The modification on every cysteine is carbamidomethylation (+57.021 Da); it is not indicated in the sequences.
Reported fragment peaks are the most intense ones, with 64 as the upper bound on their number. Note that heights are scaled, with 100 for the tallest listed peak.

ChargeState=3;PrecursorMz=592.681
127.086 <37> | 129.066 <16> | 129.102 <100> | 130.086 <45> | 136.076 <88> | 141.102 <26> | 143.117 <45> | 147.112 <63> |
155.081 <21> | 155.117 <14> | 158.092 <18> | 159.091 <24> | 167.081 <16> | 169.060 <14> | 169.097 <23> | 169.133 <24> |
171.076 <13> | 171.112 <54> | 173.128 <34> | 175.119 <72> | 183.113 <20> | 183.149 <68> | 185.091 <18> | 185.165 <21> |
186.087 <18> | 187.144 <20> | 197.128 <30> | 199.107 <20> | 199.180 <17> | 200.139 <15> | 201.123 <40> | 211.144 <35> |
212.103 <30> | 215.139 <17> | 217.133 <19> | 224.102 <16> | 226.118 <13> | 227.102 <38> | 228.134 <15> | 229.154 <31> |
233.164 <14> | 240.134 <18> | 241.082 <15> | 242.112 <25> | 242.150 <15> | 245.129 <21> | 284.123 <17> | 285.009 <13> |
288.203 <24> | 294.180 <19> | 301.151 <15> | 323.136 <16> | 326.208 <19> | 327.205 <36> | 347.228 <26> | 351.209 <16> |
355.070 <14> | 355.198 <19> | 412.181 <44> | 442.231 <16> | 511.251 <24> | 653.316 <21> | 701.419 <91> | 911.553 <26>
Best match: VAAPEGQVLPIPSGISLK
Probability: 0.90
Modified residues: none
Chemical formula: C81H138N20O24
Explained intensity: 38%
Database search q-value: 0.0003
Measured neutral mass: 1775.021 Da
Order not fixed by the main ion series: V1-A2, P4-Q7, V8-L9, P10-I11, P12-I15, S16-L17
Fragment matches:
- 129.10: y1-H2O
- 130.09: y1-NH3
- 143.12: a2
- 147.11: y1
- 171.11: b2
- 224.10: int(PSG-H2O)
- 240.13: int(AAP)
- 242.11: int(PSG)
- 242.15: b3
- 284.12: int(PEG)
- 347.23: y3
- 351.21: y7++
- 355.20: int(IPSG)
- 412.18: int(PEGQ)
- 442.23: int(PSGIS)
- 511.25: int(PEGQV)
- 653.32: b7
- 701.42: y7
- 911.55: y9

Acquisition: Enzyme used for proteolysis: trypsin. Fragmentation method: HCD.